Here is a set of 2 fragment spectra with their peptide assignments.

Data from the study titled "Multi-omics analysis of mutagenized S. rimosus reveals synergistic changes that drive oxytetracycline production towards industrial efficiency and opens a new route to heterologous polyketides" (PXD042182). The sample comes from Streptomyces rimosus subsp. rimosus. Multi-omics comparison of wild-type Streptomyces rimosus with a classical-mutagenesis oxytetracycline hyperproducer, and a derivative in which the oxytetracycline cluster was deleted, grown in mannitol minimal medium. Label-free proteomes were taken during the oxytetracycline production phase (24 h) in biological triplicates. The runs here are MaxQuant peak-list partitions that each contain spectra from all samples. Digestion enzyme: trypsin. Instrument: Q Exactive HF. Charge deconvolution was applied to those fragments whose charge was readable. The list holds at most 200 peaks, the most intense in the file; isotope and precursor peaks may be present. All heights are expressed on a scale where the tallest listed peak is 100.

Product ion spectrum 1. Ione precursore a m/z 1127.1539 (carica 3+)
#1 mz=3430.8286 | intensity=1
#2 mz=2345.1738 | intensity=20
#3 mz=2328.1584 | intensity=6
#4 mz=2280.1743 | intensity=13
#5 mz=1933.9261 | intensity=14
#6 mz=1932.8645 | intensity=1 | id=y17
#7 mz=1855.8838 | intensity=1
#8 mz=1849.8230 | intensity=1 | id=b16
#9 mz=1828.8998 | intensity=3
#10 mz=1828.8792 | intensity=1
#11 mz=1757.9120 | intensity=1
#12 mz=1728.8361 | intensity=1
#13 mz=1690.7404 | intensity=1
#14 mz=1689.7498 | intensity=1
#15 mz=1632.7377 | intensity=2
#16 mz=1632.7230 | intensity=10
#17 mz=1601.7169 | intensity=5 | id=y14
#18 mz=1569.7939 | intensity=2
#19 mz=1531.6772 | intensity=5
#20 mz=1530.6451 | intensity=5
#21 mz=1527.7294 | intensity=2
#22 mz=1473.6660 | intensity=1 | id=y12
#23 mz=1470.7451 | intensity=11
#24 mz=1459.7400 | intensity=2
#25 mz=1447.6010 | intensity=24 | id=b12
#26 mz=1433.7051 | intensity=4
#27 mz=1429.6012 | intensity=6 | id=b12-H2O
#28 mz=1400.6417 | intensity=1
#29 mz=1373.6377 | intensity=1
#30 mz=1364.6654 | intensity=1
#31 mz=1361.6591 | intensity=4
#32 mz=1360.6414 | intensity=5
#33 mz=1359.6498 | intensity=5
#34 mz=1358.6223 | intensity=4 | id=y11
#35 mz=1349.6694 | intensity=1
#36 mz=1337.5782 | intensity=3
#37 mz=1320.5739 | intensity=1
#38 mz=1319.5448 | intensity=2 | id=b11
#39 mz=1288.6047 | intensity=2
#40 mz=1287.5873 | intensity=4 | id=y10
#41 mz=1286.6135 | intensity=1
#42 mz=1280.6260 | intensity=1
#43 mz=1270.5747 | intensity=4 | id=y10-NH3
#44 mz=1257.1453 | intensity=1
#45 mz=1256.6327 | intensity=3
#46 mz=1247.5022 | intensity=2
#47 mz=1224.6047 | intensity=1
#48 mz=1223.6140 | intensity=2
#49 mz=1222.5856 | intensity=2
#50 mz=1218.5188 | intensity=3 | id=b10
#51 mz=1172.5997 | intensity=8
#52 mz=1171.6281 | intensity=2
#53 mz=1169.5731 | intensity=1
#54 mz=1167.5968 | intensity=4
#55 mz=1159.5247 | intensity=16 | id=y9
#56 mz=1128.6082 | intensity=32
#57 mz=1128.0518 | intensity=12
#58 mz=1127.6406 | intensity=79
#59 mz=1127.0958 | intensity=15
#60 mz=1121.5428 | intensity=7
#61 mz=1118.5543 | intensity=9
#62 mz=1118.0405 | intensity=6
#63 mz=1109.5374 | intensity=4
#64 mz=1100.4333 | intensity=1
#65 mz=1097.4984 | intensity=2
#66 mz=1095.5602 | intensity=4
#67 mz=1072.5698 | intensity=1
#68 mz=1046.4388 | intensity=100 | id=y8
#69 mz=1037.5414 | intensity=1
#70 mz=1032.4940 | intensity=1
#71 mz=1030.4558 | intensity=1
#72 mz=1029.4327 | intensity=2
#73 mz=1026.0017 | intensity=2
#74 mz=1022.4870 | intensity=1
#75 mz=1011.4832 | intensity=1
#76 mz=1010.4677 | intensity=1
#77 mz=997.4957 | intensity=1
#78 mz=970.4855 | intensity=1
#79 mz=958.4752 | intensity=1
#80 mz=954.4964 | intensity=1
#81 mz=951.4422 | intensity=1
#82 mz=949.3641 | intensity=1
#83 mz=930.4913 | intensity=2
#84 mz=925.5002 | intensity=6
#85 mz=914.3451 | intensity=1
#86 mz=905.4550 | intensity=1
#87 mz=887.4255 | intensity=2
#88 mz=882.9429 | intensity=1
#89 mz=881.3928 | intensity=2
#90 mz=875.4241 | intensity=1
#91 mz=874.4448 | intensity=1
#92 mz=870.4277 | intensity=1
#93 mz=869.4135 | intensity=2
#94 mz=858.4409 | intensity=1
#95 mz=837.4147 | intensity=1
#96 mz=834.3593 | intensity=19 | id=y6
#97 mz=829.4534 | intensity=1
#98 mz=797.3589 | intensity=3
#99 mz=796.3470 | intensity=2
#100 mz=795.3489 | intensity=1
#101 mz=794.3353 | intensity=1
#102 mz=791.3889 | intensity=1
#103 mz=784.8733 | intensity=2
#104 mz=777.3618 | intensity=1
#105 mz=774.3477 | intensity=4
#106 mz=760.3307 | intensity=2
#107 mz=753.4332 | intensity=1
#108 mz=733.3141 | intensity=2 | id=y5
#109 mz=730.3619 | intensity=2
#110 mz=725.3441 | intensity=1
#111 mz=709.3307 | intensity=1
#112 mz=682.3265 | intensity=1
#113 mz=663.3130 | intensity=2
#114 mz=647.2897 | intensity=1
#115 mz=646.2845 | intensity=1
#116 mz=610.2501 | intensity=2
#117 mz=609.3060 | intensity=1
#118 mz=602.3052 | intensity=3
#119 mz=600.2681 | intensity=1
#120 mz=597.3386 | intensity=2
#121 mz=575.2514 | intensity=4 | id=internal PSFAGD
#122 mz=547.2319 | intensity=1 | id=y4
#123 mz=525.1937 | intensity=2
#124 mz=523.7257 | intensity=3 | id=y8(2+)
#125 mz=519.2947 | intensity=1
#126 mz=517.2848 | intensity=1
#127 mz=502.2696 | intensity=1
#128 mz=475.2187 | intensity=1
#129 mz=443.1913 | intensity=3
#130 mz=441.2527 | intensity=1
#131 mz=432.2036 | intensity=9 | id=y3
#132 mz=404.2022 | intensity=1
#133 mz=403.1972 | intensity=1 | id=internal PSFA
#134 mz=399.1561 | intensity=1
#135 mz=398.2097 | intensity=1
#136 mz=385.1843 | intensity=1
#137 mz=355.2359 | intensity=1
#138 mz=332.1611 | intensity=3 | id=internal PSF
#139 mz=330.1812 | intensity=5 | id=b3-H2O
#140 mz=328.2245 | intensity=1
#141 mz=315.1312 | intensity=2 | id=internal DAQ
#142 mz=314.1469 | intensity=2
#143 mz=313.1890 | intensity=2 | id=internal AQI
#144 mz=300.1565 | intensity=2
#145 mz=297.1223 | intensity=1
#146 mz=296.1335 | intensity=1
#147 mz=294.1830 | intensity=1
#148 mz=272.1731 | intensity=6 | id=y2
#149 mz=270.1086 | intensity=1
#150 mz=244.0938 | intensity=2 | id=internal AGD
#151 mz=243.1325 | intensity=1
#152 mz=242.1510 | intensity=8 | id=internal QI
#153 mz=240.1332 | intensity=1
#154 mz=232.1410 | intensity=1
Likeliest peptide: ISFWC(+57.02)SNGHETQPSFAGDAQIPDTWDC(+57.02)PR [99%]

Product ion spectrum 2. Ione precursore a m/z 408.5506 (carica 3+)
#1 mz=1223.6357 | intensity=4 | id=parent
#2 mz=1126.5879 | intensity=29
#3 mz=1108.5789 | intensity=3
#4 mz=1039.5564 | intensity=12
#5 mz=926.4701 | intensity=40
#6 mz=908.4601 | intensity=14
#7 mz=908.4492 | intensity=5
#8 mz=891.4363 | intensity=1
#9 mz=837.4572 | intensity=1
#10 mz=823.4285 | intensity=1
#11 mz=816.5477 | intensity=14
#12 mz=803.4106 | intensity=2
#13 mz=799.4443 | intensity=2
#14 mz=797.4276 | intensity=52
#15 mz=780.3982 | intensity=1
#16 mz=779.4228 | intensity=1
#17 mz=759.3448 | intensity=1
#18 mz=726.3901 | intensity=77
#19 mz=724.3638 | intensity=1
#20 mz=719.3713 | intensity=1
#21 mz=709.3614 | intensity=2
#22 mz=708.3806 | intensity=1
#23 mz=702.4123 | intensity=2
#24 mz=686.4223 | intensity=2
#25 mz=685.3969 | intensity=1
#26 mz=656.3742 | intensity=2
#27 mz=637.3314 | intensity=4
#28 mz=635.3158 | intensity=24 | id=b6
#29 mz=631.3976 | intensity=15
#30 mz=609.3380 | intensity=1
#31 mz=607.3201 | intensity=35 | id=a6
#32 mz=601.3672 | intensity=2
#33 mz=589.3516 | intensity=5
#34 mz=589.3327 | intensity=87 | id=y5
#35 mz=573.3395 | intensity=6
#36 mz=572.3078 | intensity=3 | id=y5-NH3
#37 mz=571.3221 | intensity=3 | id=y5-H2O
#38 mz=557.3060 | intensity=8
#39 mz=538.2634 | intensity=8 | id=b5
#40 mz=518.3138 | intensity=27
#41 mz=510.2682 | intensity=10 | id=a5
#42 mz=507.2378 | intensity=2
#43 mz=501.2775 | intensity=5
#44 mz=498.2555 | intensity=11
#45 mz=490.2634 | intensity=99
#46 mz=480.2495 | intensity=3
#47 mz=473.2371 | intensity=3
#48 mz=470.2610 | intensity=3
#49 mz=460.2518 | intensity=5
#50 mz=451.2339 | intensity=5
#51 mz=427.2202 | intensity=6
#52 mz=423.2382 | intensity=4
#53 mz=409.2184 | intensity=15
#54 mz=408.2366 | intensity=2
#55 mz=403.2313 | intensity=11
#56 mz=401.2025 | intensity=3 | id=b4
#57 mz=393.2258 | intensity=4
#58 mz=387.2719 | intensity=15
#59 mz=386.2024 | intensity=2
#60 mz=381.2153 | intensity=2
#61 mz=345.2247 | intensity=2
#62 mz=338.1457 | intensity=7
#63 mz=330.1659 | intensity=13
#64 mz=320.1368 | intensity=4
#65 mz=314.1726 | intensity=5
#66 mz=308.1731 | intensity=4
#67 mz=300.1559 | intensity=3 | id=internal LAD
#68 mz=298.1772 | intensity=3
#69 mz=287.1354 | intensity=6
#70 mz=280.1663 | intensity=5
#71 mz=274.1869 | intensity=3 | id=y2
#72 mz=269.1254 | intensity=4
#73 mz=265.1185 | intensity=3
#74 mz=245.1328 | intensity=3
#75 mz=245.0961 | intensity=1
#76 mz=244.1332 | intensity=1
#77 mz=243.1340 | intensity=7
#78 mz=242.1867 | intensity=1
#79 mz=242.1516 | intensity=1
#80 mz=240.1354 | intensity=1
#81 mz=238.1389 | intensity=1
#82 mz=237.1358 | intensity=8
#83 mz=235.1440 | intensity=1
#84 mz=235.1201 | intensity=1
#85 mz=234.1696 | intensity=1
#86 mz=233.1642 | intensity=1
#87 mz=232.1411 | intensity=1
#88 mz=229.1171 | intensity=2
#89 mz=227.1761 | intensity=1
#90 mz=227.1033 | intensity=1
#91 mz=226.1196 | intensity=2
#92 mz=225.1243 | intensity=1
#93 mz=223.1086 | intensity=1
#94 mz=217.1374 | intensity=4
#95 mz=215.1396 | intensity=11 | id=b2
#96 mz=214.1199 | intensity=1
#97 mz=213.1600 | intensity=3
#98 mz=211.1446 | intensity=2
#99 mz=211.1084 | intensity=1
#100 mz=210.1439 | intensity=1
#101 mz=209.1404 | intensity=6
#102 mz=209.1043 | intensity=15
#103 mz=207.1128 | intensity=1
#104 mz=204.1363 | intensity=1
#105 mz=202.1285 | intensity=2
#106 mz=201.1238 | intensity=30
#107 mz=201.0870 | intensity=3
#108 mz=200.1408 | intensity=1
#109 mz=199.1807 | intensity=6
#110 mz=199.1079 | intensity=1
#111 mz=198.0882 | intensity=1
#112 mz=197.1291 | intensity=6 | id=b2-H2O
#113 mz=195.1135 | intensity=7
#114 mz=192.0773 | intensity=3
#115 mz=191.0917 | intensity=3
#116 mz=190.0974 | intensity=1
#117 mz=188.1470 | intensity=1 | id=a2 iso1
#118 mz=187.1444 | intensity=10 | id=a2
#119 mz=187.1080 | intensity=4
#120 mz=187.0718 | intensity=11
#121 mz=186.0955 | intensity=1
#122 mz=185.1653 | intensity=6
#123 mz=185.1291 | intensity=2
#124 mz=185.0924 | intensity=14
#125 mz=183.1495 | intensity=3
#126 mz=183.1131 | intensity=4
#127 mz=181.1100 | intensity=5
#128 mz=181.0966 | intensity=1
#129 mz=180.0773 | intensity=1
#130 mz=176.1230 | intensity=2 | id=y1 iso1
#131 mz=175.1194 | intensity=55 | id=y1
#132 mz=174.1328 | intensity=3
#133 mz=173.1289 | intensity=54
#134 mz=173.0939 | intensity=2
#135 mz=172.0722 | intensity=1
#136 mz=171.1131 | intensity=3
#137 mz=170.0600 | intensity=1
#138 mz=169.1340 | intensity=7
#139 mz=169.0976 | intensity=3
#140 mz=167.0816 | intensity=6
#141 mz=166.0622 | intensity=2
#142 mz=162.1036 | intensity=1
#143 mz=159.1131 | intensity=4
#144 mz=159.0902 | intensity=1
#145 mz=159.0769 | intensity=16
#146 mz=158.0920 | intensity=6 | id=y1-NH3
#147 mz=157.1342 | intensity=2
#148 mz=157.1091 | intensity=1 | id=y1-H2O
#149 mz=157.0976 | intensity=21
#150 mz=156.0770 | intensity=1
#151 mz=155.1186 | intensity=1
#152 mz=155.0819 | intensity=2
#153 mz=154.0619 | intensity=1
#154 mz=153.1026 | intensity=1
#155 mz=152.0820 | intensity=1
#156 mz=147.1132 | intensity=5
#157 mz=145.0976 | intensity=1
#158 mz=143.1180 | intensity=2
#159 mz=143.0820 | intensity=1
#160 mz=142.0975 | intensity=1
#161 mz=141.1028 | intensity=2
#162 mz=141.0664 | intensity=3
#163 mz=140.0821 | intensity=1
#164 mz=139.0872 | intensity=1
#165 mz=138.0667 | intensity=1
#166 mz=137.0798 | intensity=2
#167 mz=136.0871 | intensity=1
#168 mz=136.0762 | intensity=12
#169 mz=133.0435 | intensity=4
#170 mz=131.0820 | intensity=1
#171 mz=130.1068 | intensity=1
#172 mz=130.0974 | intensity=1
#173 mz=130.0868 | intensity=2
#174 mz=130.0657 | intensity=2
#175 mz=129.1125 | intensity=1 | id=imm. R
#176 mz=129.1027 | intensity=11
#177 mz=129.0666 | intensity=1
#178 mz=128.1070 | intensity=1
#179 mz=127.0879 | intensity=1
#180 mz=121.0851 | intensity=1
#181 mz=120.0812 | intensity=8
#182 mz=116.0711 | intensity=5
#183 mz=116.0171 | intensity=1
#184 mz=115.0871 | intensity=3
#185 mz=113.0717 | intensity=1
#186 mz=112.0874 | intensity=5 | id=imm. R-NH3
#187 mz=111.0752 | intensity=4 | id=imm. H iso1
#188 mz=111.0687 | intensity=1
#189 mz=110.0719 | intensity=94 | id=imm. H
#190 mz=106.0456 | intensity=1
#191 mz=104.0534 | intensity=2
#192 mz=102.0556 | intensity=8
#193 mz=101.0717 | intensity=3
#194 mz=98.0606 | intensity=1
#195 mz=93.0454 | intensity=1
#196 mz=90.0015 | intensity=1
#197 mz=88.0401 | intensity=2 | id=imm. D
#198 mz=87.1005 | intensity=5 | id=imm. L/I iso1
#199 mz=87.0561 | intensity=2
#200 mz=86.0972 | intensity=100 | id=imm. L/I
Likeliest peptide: TLADHPDISVR [98%]